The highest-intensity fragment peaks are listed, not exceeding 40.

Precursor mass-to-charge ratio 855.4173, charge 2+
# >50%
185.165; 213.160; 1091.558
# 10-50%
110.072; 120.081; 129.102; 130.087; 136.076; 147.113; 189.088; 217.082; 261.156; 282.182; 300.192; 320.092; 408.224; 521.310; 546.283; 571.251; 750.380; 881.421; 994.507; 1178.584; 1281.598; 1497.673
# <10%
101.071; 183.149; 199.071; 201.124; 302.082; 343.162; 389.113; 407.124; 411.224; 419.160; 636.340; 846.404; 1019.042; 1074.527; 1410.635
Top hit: VLSECSPLMNDIFNK (firm)
PTMs: none
Elemental formula: C74H120N18O24S2
Calculated mass: 1708.8164 Da
Precursor error: +2.1 ppm
Explained intensity: 92%
Backbone bonds with an ion: 13 of 14
Protein's organism: Mus musculus
Order not shown by the fragments: V1-L2
Assigned peaks:
120.08,imm(F)
129.10,y1-H2O
130.09,y1-NH3
147.11,y1
185.17,a2
189.09,internal SE-CO
199.07,internal SE-H2O
201.12,internal LS
213.16,b2
217.08,internal SE
261.16,y2
282.18,b3-H2O
300.19,b3
302.08,internal SEC-H2O
320.09,internal SEC
343.16,internal NDI
407.12,internal SECS
408.22,y3
411.22,b4-H2O
521.31,y4
546.28,y9++
571.25,internal PLMND
636.34,y5
750.38,y6
846.40,precursor-H2O++
881.42,y7
994.51,y8
1074.53,y9-NH3
1091.56,y9
1178.58,y10
1281.60,y11
1410.64,y12
1497.67,y13

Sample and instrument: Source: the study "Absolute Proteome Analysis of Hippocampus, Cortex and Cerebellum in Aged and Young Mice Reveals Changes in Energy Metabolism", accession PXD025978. Source organism: Mus musculus. Sample details: strain: C57BL/10J; extract: SDS lysate, MED FASP LysC and trypsin digest. Proteolysis was carried out with trypsin. Fragmentation: HCD; instrument: Q Exactive HF.